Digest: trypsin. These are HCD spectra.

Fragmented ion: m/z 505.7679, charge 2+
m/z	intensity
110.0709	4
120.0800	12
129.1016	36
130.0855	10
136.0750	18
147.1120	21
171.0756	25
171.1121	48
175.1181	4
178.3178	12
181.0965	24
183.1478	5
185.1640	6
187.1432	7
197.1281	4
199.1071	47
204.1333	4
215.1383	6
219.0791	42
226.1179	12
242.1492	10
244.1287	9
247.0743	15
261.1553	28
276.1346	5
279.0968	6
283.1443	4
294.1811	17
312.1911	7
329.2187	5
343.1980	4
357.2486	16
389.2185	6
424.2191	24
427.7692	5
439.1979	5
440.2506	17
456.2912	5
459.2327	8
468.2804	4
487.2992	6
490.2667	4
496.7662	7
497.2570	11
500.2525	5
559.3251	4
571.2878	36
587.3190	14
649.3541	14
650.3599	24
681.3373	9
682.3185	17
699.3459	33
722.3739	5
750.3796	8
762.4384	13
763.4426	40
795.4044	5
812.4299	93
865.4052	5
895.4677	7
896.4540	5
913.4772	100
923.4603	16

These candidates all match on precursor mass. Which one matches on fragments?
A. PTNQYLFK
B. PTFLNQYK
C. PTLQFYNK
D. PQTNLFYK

The answer is C.

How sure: 99%
Assigned peaks:
147.1120: y1+
261.1553: y2+
424.2191: y3+
571.2878: y4+
699.3459: y5+
812.4299: y6+
913.4772: y7+
199.1071: b2+
312.1911: b3+
440.2506: b4+
587.3190: b5+
750.3796: b6+
129.1016: y1-H2O+
130.0855: y1-NH3+
244.1287: y2-NH3+
682.3185: y5-NH3+
795.4044: y6-NH3+
895.4677: y7-H2O+
896.4540: y7-NH3+
181.0965: b2-H2O+
294.1811: b3-H2O+
171.1121: a2+
559.3251: a5+
496.7662: precursor-H2O++
497.2570: precursor-NH3++
187.1432: internal TL-CO
197.1281: internal TL-H2O
215.1383: internal TL
242.1492: internal LQ
276.1346: internal QF
343.1980: internal TLQ
389.2185: internal LQF
439.1979: internal QFY
490.2667: internal TLQF
120.0800: immonium F
136.0750: immonium Y